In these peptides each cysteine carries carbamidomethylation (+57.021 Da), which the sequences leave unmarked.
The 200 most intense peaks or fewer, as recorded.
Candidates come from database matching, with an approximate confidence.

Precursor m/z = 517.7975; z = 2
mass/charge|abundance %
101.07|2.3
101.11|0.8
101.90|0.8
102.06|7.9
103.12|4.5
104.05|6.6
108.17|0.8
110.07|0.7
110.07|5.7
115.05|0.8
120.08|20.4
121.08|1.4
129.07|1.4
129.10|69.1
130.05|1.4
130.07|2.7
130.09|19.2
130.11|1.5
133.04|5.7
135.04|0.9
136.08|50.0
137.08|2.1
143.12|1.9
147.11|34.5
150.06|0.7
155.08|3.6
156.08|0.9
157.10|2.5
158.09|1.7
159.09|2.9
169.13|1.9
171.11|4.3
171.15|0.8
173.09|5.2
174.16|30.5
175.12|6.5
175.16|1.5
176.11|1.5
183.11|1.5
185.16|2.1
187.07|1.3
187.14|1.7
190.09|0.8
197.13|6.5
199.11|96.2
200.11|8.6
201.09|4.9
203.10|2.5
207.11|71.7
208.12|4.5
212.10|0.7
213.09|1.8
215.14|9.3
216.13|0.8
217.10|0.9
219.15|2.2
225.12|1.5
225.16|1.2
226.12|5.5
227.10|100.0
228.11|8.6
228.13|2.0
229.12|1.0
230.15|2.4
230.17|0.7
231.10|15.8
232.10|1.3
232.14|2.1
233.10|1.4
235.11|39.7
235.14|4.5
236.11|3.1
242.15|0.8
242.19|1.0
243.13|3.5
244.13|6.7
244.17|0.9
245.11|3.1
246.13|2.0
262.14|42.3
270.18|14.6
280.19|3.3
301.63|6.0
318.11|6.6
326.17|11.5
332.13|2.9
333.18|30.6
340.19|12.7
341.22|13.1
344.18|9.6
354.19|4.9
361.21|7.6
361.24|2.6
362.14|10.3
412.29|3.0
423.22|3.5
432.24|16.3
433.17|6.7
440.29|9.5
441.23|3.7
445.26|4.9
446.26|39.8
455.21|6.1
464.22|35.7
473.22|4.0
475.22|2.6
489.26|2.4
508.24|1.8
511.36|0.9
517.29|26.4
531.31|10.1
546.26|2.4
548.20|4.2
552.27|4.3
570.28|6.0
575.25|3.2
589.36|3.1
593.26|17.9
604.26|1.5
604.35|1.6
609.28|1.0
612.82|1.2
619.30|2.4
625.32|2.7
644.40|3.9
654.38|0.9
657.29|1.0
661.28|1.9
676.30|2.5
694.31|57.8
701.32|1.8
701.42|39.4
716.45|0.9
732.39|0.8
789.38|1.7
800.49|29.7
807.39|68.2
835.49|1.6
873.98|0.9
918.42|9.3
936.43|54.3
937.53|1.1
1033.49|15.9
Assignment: AYVGLVAVDK
Confidence in the match: secure, 99%
Other contenders: none
Mods: none; Matched intensity: 34%; Bond coverage: 8 of 9; Observed mass: 1033.580 Da
Labelled peaks:
* 101.11 = Imm-K
* 129.10 = y1-H2O
* 130.09 = y1-NH3
* 136.08 = Imm-Y
* 137.08 = Imm-Y iso1
* 147.11 = y1
* 207.11 = a2
* 208.12 = a2 iso1
* 217.10 = b2-H2O
* 235.11 = b2
* 236.11 = b2 iso1
* 244.13 = y2-H2O
* 245.11 = y2-NH3
* 262.14 = y2
* 270.18 = int VGL
* 341.22 = int GLVA
* 344.18 = y3-NH3
* 361.21 = y3
* 432.24 = y4
* 531.31 = y5
* 644.40 = y6
* 701.42 = y7
* 800.49 = y8

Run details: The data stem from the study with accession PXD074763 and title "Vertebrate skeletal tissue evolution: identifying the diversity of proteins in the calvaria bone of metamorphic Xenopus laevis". Derived from Xenopus laevis. Sample conditions: material: calvaria bone (frontoparietal); time: stage NF60 (metamorphic tadpole). Enzymatic digestion was performed using trypsin. Acquisition instrument: Q Exactive HF-X. Processing: isotope clusters collapsed and converted to charge 1; other peaks left as measured.